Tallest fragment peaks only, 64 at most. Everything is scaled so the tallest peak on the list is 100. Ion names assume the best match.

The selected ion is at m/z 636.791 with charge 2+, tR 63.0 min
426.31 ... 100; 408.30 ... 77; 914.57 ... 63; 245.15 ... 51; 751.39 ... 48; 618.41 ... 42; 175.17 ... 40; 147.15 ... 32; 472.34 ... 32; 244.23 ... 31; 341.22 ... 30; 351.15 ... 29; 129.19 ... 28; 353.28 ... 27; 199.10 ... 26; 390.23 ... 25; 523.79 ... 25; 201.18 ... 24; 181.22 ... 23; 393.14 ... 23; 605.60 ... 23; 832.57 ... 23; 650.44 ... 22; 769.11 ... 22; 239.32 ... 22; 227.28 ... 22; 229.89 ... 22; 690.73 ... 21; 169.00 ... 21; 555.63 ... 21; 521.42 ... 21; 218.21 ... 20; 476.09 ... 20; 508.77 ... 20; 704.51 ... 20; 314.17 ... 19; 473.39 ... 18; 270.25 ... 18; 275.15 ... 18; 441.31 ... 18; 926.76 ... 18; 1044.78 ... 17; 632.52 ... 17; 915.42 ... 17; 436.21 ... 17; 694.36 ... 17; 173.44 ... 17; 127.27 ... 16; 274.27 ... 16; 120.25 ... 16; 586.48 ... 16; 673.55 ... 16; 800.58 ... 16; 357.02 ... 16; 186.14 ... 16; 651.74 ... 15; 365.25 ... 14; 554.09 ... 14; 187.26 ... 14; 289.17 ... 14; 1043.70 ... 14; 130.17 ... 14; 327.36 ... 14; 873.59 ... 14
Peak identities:
y1	147.15
y3	351.15
y4	408.30
y5	521.42
y6	650.44
y7	751.39
y8	914.57
y9	1043.70
y1-18	129.19
y4-18	390.23
b4-18	341.22
immonium F	120.25
y8 M+1	915.42
Likeliest peptide: GGDEYTELGGFK
Conf.: almost certain, 99%
Elemental formula: C56H81N13O21 | Species: Deinococcus radiodurans | Order not shown by the fragments: G1-D3, G10-F11

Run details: The sample under study is from Deinococcus radiodurans R1 = ATCC 13939 = DSM 20539. Digestion enzyme: trypsin. Fragmentation was carried out by HCD. The fragment scans are low resolution (about ±0.5 m/z).